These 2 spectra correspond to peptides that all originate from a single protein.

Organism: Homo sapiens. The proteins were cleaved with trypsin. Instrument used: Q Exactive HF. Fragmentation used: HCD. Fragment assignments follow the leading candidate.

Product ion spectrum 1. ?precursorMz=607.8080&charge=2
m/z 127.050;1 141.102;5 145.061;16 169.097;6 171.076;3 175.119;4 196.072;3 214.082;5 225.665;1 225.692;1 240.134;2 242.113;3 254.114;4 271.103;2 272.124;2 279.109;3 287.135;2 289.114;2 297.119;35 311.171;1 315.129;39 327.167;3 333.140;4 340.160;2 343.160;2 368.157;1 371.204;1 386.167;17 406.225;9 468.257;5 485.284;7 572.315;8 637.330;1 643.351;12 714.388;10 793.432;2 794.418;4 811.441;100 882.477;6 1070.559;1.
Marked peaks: {"y1": 175.119, "y4": 485.284, "y5": 572.315, "y6": 643.351, "y7": 714.388, "y8": 811.441, "y8++": 406.225, "y9": 882.477, "y11": 1070.559, "b1": 145.061, "b3": 333.140, "y3-NH3": 371.204, "y4-NH3": 468.257, "y8-H2O": 793.432, "y8-NH3": 794.418, "b2-H2O": 214.082, "b3-H2O": 315.129, "b4-H2O": 386.167, "int. AP-CO": 141.102, "int. AP": 169.097, "int. APA": 240.134, "int. PNV": 311.171, "int. PAAS": 327.167}
Peptide call: (carb)-TSTAPAASPNVR (prob. 0.90)

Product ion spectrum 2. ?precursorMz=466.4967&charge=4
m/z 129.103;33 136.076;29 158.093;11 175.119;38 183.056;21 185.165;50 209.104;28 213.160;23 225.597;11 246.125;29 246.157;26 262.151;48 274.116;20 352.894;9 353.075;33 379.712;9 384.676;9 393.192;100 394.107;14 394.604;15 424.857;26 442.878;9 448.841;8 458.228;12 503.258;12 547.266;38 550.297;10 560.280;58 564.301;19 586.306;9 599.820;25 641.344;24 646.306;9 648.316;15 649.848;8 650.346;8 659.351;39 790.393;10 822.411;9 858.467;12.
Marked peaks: {"y1": 175.119, "y2": 262.151, "y3": 393.192, "y9++": 503.258, "y14++": 790.393, "b2": 213.160, "b8": 858.467, "b12++": 599.820, "b13++": 650.346, "y1-NH3": 158.093, "y4-NH3": 547.266, "y5-NH3": 648.316, "b13-H2O++": 641.344, "a2": 185.165, "int. AH": 209.104}
Peptide call: VIAHGKDHPTAATK(carb)MSR (prob. 0.90)

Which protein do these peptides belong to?
Pyruvate carboxylase, mitochondrial (PC, P11498).

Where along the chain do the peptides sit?
TSTAPAASPNVR (19-30), VIAHGKDHPTAATKMSR (429-445).

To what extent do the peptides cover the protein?
2% coverage, from 29 of 1178 residues.